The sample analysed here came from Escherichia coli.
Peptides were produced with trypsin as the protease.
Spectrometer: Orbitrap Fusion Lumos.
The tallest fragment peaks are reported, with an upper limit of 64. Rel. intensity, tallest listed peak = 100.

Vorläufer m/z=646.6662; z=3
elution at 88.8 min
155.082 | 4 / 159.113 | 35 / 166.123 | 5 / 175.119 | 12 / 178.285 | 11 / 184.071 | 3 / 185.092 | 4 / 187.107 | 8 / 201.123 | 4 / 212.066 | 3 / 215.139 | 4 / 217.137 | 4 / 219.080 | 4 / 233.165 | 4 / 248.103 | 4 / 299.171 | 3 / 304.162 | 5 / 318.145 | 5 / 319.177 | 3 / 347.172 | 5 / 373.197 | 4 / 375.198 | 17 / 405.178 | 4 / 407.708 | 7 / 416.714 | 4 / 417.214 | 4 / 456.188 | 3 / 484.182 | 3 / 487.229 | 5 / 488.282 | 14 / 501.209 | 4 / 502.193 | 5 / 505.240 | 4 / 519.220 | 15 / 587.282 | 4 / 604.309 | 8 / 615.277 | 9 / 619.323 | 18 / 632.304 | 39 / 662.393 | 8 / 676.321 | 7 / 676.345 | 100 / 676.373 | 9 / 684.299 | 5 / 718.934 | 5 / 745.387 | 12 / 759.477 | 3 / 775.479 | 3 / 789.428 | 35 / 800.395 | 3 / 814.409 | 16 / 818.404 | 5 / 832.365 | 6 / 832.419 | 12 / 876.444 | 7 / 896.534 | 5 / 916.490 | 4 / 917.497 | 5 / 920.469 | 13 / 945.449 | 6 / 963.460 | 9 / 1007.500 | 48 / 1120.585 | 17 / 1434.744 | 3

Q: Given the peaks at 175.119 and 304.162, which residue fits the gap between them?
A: The gap equals 129.043 and corresponds to glutamate (E), which has a residue mass of 129.043.

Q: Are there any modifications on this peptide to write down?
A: No modification to report.

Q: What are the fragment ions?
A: 175.119 [y_1 +R], 304.162 [y_2 +E], 375.198 [y_3 +A], 488.282 [y_4 +L], 619.323 [y_5 +M], 676.345 [y_6 +G], 789.428 [y_7 +I], 920.469 [y_8 +M], 1007.500 [y_9 +S], 1120.585 [y_10 +I], 1434.744 [y_13 +SNI], 876.444 [y_16 2+ +PGY], 187.107 [b_2 +SV], 818.404 [b_8], 800.395 [b_8-H2O], 159.113 [a_2], 155.082 [int(PG)], 201.123 [int(IS)], 219.080 [int(SM)], 318.145 [int(PGY)], 405.178 [int(PGYS)], 417.214 [int(VPGY)], 519.220 [int(PGYSN)], 632.304 [int(PGYSNI)]

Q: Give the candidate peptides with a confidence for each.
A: SVPGYSNIISMIGMLAER
Estimated confidence: firm, 99%

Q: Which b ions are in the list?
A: b2 and b8.

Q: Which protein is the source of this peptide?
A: Carboxy-S-adenosyl-L-methionine synthase (cmoA, Q8XCH6), residues 35 to 52.